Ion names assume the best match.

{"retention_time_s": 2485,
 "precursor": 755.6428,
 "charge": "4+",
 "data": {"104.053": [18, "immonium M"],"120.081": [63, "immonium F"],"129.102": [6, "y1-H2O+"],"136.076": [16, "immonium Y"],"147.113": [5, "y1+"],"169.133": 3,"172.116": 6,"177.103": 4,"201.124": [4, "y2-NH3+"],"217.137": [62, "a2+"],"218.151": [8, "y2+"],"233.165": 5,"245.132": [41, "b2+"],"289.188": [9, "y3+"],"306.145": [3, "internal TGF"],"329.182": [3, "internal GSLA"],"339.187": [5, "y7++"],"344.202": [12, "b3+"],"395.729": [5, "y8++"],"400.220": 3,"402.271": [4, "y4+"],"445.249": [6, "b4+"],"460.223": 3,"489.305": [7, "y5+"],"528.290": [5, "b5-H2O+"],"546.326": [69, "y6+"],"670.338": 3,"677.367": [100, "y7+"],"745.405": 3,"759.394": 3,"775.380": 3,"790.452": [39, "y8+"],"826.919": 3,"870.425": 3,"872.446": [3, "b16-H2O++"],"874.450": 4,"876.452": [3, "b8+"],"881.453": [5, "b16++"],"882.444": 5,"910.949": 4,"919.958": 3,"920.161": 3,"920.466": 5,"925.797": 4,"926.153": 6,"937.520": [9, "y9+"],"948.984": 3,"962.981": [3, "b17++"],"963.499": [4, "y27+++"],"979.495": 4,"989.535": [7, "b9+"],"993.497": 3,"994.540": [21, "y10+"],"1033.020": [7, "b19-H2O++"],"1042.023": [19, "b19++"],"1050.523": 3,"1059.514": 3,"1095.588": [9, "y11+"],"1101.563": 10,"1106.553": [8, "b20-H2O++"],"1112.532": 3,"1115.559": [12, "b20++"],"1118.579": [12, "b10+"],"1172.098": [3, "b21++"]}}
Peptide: MIVTTSDKIEGKEIESYTGFIMGSLAAK (0.99)
Elemental formula: C133H219N31O44S2 | Calculated monoisotopic mass: 3018.5294 Da | Share of listed intensity explained: 86% | Cleavages seen: 19 of 27 | Species: Methanococcus maripaludis | Precursor neutral mass: 3018.542 Da | Residues whose order the peaks leave open: T5-K8, G11-S16

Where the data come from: Species listed for the study: Nitratidesulfovibrio vulgaris str. Hildenborough and Methanococcus maripaludis S2. Experimental condition: treatment: monoculture; material: whole cells; medium: CCMA medium, anaerobic, 37 °C; time: stationary phase. The protein sample was treated with trypsin for digestion. The spectra come from Orbitrap Exploris 480, and fragmentation was by HCD.